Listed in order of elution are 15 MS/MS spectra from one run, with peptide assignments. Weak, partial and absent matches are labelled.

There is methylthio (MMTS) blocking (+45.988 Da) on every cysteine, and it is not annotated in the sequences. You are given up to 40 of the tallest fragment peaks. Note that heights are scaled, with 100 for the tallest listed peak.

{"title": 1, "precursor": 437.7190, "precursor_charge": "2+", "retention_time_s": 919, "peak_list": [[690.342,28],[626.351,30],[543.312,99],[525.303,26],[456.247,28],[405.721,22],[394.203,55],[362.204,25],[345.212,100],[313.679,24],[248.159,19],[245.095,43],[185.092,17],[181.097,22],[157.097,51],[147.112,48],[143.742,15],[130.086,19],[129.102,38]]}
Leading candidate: SPM[+15.9949]PTPTK
Confidence: very likely, 95%
Calculated mass: 873.4266 Da | Precursor mass error: -3.6 ppm | Explained intensity: 87% | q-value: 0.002 | Precursor neutral mass: 873.423 Da
Ion assignments:
- y1, 147.112
- y2, 248.159
- y3, 345.212
- y5, 543.312
- y6, 690.342
- y7++, 394.203
- b2, 185.092
- y1-H2O, 129.102
- y1-NH3, 130.086
- y5-H2O, 525.303
- y6-CH4SO, 626.351
- y7-CH4SO++, 362.204
- a2, 157.097
- precursor-CH4SO++, 405.721
- int PM[+15.9949], 245.095

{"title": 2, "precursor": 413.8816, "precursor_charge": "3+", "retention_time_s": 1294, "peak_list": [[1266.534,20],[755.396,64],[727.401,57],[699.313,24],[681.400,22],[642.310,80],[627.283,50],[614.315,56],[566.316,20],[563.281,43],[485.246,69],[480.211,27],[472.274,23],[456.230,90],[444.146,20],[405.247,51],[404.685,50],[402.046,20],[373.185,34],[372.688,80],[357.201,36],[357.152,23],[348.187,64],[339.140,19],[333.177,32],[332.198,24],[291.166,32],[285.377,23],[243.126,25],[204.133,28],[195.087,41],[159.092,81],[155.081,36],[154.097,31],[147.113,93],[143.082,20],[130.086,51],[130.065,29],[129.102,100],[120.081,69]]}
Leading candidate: RQGNWLHGSGK
Confidence: near certain, 99%
Calculated mass: 1238.6269 Da | Precursor mass error: -3.1 ppm | Explained intensity: 52% | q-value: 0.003 | Precursor neutral mass: 1238.623 Da
Ion assignments:
- y1, 147.113
- y2, 204.133
- y3, 291.166
- y4, 348.187
- y5, 485.246
- y5++, 243.126
- b4, 456.230
- b5, 642.310
- b6, 755.396
- y1-H2O, 129.102
- y1-NH3, 130.086
- a5, 614.315
- a6, 727.401
- int HGSG, 339.140
- imm(W), 159.092

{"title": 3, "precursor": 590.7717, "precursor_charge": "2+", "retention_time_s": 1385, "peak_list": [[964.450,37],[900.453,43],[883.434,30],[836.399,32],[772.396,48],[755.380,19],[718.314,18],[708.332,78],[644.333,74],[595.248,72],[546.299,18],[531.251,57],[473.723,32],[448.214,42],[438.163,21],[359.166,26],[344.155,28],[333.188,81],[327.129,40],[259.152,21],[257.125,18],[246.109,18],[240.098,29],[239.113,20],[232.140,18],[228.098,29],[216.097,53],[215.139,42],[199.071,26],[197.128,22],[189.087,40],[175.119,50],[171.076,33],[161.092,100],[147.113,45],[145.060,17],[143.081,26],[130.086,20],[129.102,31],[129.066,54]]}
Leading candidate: unknown
Precursor neutral mass: 1179.529 Da

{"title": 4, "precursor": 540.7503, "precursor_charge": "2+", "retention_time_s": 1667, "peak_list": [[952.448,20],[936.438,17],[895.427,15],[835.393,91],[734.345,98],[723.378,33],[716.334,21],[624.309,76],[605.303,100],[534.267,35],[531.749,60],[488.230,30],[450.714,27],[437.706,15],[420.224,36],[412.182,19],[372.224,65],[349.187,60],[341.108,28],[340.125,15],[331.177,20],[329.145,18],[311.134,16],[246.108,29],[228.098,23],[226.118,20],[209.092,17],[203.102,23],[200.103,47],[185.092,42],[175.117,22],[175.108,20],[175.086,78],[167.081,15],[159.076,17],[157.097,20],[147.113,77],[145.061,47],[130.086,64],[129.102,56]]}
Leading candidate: no confident match
Precursor neutral mass: 1079.486 Da

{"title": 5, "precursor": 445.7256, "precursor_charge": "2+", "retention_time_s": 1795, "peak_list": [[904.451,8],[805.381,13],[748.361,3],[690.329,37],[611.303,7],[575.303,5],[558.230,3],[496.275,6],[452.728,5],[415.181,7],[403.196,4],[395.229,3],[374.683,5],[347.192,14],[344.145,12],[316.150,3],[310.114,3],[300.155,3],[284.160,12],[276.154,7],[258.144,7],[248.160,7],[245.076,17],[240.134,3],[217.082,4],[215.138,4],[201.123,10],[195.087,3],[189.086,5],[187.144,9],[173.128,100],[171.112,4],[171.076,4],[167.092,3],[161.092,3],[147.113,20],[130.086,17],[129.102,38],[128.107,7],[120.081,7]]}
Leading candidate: SIDEVAEK
Confidence: very likely, 85%
Calculated mass: 889.4393 Da | Precursor mass error: -3.0 ppm | Explained intensity: 70% | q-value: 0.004 | Precursor neutral mass: 889.437 Da
Ion assignments:
- y1, 147.113
- y2, 276.154
- y3, 347.192
- y5, 575.303
- y6, 690.329
- b2, 201.123
- b3, 316.150
- y1-H2O, 129.102
- y1-NH3, 130.086
- y2-H2O, 258.144
- a2, 173.128
- int VA, 171.112
- int DE-CO, 217.082
- int DE, 245.076
- int EVA, 300.155
- int DEV, 344.145
- int DEVA, 415.181

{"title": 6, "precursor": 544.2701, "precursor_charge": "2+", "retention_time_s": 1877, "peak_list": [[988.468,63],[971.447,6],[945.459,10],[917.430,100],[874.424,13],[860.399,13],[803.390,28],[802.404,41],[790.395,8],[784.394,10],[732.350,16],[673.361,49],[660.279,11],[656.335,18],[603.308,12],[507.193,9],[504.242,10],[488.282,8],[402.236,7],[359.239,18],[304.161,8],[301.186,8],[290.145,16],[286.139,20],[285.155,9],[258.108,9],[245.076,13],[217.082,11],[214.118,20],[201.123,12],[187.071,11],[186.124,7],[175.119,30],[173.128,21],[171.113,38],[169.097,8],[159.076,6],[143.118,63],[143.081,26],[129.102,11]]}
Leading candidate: VADEQGEALR
Confidence: near certain, 98%
Calculated mass: 1086.5306 Da | Precursor mass error: -4.5 ppm | Explained intensity: 64% | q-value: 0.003 | Precursor neutral mass: 1086.526 Da
Ion assignments:
- y1, 175.119
- y3, 359.239
- y4, 488.282
- y6, 673.361
- y7, 802.404
- y8, 917.430
- y9, 988.468
- b2, 171.113
- b3, 286.139
- y6-NH3, 656.335
- y7-H2O, 784.394
- y9-NH3, 971.447
- a2, 143.118
- int AD-CO, 159.076
- int AD, 187.071
- int DE-CO, 217.082
- int DE, 245.076
- int EQ, 258.108

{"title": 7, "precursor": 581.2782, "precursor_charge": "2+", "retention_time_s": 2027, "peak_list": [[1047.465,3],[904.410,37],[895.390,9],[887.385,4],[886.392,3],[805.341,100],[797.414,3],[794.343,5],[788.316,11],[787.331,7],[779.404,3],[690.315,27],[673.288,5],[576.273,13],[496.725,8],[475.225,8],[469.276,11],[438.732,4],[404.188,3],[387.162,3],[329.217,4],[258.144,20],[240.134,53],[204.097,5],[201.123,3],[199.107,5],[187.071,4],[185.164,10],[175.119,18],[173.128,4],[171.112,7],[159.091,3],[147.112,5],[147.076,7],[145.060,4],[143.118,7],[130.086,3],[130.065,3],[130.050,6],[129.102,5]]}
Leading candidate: unidentified
Precursor neutral mass: 1160.542 Da

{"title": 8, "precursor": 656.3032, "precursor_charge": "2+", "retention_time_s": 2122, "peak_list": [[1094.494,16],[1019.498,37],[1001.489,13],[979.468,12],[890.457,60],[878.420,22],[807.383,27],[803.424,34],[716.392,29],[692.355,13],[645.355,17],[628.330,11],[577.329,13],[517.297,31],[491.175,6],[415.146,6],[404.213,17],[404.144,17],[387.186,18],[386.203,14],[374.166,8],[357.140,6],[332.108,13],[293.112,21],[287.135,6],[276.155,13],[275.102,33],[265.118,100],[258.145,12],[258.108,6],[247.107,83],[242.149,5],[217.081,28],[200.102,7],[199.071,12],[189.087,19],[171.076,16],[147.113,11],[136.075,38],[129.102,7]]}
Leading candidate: EYESSAQLQEK
Confidence: near certain, 99%
Calculated mass: 1310.5990 Da | Precursor mass error: -5.5 ppm | Explained intensity: 67% | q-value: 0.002 | Precursor neutral mass: 1310.592 Da
Ion assignments:
- y1, 147.113
- y2, 276.155
- y3, 404.213
- y4, 517.297
- y5, 645.355
- y6, 716.392
- y7, 803.424
- y8, 890.457
- y9, 1019.498
- b2, 293.112
- y1-H2O, 129.102
- y2-H2O, 258.145
- y3-H2O, 386.203
- y3-NH3, 387.186
- y5-NH3, 628.330
- y9-H2O, 1001.489
- b2-H2O, 275.102
- b3-H2O, 404.144
- b4-H2O, 491.175
- a2, 265.118
- int AQ, 200.102
- int QL, 242.149
- int QE, 258.108
- int SAQ, 287.135
- int SSAQ, 374.166
- imm(Y), 136.075
Probable second peptide in the scan: TDDTADDTTLSR, charge 2, m/z 655.79; its peaks: b2 217.081, b3 332.108, y5 577.329, y6 692.355, y7 807.383, y8 878.420, y9 979.468, y10 1094.494

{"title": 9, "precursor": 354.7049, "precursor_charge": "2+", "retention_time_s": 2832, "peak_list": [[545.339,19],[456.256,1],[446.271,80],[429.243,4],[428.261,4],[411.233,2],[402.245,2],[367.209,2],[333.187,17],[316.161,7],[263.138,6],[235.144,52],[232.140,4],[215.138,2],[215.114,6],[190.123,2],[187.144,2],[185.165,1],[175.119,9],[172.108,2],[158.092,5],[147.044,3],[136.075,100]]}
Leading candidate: no reliable match
Precursor neutral mass: 707.395 Da

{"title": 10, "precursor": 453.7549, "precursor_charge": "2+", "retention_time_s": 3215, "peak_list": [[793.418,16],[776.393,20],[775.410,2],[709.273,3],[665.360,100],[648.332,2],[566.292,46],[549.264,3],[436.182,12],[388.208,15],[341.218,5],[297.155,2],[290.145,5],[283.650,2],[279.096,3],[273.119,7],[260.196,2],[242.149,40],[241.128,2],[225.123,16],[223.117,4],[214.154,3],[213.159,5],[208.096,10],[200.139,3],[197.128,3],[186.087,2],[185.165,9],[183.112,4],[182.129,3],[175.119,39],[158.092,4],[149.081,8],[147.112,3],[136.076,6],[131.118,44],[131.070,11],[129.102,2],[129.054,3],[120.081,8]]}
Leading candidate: LQVIYDR
Confidence: very likely, 85%
Calculated mass: 905.4971 Da | Precursor mass error: -2.0 ppm | Explained intensity: 76% | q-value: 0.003 | Precursor neutral mass: 905.495 Da
Ion assignments:
- y1, 175.119
- y2, 290.145
- y4, 566.292
- y4++, 283.650
- y5, 665.360
- y6, 793.418
- b2, 242.149
- b3, 341.218
- y1-NH3, 158.092
- y2-NH3, 273.119
- y3-NH3, 436.182
- y4-NH3, 549.264
- y5-NH3, 648.332
- y6-H2O, 775.410
- y6-NH3, 776.393
- y6-H2O++, 388.208
- b2-NH3, 225.123
- a2, 214.154
- int VI-CO, 185.165
- int VI, 213.159
- int YD, 279.096
- imm(Y), 136.076

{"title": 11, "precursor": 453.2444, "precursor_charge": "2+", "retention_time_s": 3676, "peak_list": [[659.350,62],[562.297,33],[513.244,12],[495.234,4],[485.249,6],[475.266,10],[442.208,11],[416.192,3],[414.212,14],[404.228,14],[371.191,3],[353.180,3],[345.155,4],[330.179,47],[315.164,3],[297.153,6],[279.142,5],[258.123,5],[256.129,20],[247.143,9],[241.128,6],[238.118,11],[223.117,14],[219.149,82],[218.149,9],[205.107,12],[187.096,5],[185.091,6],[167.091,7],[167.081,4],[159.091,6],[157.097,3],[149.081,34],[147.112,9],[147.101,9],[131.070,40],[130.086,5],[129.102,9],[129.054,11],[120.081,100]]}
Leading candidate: FVPSAWAK
Confidence: very likely, 90%
Calculated mass: 904.4807 Da | Precursor mass error: -7.1 ppm | Explained intensity: 72% | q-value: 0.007 | Precursor neutral mass: 904.474 Da
Ion assignments:
- y1, 147.112
- y2, 218.149
- y3, 404.228
- y4, 475.266
- y5, 562.297
- y6, 659.350
- y6++, 330.179
- b2, 247.143
- y1-H2O, 129.102
- y1-NH3, 130.086
- a2, 219.149
- int PS-CO, 157.097
- int PS-H2O, 167.081
- int PS, 185.091
- int PSA-H2O, 238.118
- int PSA, 256.129
- int AW, 258.123
- int SAW, 345.155
- int SAWA, 416.192
- int PSAW, 442.208
- int PSAWA, 513.244
- imm(F), 120.081
- imm(W), 159.091

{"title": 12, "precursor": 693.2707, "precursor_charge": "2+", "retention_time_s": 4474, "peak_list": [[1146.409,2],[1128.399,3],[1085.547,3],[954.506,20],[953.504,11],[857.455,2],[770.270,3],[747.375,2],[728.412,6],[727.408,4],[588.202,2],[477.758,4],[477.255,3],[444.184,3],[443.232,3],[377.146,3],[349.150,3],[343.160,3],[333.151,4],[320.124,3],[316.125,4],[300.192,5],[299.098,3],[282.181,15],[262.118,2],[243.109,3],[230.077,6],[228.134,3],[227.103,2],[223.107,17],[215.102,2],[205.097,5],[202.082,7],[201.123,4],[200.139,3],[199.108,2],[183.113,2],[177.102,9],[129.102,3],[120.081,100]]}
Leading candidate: SNNQGGGDGFDGGFG
Confidence: likely, 80%
Precursor neutral mass: 1384.527 Da
Ion assignments:
- y2, 223.107
- b2, 202.082
- b3, 316.125
- b4, 444.184
- y2-H2O, 205.097
- y3-H2O, 262.118
- b3-NH3, 299.098
- b9-NH3, 770.270
- b13-NH3, 1146.409
- int GGD, 230.077
- int NQ, 243.109
- int DGF, 320.124
- int GDGF, 377.146
- imm(F), 120.081

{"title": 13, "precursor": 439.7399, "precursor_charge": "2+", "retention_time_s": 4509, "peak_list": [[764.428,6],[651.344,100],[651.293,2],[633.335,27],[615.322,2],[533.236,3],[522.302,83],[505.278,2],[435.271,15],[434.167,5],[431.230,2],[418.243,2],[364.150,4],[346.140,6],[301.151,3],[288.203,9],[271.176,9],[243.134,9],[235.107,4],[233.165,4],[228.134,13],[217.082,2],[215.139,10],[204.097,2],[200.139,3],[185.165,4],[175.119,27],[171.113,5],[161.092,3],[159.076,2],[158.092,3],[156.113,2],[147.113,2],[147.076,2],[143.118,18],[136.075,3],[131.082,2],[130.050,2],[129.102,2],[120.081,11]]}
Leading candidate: GGLESFIR
Confidence: near certain, 99%
Calculated mass: 877.4658 Da | Precursor mass error: -0.6 ppm | Explained intensity: 89% | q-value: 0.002 | Precursor neutral mass: 877.465 Da
Ion assignments:
- y1, 175.119
- y2, 288.203
- y3, 435.271
- y4, 522.302
- y5, 651.344
- y6, 764.428
- b3, 228.134
- y1-NH3, 158.092
- y2-NH3, 271.176
- y3-NH3, 418.243
- y4-NH3, 505.278
- y5-H2O, 633.335
- a3, 200.139
- precursor-NH3++, 431.230
- int GL-CO, 143.118
- int GL, 171.113
- int LE-CO, 215.139
- int ES, 217.082
- int SF, 235.107
- int LE, 243.134
- int ESF-H2O, 346.140
- int ESF, 364.150
- imm(F), 120.081

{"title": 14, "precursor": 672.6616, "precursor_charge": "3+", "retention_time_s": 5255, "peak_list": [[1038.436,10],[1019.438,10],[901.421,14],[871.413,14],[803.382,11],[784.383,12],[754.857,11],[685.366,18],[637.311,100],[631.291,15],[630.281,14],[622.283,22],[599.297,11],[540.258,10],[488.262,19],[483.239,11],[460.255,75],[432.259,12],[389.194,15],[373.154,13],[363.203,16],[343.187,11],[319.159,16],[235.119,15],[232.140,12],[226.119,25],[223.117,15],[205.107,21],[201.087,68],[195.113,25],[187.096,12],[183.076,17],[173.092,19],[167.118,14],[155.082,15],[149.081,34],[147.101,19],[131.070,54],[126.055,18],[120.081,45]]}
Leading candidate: none found
Precursor neutral mass: 2014.963 Da

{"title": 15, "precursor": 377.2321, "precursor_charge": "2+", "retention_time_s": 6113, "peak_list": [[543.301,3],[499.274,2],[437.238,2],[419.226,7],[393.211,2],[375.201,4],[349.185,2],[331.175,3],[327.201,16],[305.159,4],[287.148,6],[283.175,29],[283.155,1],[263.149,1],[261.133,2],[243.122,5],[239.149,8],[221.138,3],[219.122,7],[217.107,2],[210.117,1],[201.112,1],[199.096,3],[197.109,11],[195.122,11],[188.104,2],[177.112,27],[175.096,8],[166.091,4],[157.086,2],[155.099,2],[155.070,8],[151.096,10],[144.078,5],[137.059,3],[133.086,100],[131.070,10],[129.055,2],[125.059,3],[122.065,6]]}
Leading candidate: not identified
Precursor neutral mass: 752.450 Da

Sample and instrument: The sample was obtained from Marchantia polymorpha. The digestion used trypsin. Tandem mass spectra were obtained on Orbitrap Exploris 480 by means of HCD fragmentation.